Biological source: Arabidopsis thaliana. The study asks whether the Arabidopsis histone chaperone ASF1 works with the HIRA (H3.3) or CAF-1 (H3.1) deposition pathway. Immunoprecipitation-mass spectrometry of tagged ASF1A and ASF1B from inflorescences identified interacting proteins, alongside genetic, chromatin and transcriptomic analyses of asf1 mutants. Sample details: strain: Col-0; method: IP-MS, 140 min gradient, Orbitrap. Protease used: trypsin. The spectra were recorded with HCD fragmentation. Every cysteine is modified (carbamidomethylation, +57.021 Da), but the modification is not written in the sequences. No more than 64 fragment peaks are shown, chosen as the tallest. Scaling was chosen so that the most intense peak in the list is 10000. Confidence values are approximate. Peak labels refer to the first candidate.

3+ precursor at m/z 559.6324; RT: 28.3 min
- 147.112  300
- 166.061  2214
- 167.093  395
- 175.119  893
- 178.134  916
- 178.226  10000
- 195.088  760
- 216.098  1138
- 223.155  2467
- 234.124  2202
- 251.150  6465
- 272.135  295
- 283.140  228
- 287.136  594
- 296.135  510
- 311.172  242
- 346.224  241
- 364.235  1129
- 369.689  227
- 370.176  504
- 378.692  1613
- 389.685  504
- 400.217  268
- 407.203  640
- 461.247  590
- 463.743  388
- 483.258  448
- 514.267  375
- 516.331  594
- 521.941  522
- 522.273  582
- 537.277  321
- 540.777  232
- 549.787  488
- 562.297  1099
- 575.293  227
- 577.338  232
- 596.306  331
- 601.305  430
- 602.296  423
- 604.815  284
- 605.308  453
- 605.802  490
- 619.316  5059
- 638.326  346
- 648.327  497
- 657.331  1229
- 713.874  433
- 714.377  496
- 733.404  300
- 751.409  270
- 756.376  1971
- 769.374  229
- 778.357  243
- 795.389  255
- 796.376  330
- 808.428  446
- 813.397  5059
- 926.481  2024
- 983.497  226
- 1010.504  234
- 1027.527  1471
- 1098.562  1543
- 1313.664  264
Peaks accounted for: 175.119 (y1); 461.247 (y4); 562.297 (y5); 619.316 (y6); 756.376 (y7); 378.692 (y7^2+); 813.397 (y8); 407.203 (y8^2+); 926.481 (y9); 463.743 (y9^2+); 1027.527 (y10); 514.267 (y10^2+); 1098.562 (y11); 549.787 (y11^2+); 1313.664 (y13); 657.331 (y13^2+); 713.874 (y14^2+); 521.941 (y15^3+); 251.150 (b2); 364.235 (b3); 751.409 (b7); 272.135 (y2-17); 601.305 (y6-18); 369.689 (y7-18^2+); 370.176 (y7-17^2+); 795.389 (y8-18); 796.376 (y8-17); 1010.504 (y10-17); 540.777 (y11-18^2+); 604.815 (y12-18^2+); 605.308 (y12-17^2+); 648.327 (y13-18^2+); 346.224 (b3-18); 733.404 (b7-18); 223.155 (a2); 167.093 (GH-28 internal); 195.088 (GH internal); 216.098 (SQ internal); 287.136 (SQA internal); 296.135 (HGT internal); 400.217 (LSQA internal); 522.273 (y15^3+ 13C); 714.377 (y14^2+ 13C)
Proposed peptides:
#1 LHLSQATLGHGTATNR	confident, 99%
Modifications: none
Elemental formula: C70H117N25O23
Monoisotopic mass: 1675.8754 Da
Mass error: -0.0 ppm
Share of listed intensity explained: 68%
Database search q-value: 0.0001
Order taken from the database: S4-Q5, A13-N15